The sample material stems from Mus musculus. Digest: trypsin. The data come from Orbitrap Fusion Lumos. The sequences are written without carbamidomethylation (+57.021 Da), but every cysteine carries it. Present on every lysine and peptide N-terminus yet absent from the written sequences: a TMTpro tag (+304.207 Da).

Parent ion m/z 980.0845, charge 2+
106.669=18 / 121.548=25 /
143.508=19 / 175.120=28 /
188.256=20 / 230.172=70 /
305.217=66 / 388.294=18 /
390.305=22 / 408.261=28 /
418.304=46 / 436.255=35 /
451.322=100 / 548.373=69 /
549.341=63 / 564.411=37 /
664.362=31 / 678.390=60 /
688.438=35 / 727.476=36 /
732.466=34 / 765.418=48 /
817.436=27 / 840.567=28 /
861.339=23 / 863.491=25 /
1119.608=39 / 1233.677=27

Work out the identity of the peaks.
451.322 y1 +K, 564.411 y2 +I, 727.476 y3 +Y, 840.567 y4 +I, 436.255 b1 +M, 549.341 b2 +L, 678.390 b3 +E, 765.418 b4 +S, 1119.608 b8, 408.261 a1, 305.217 tag ion

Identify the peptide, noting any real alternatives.
#1 MLESPSVAIYIK (firm, 99%)

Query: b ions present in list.
b1, b2, b3, b4 and b8.

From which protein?
Sickle tail protein (Skt, A2AQ25), residues 226 to 237; the same sequence is also encoded elsewhere (other genes: 1).

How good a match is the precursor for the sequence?
The expected m/z is 980.0777, making the error +7.0 ppm.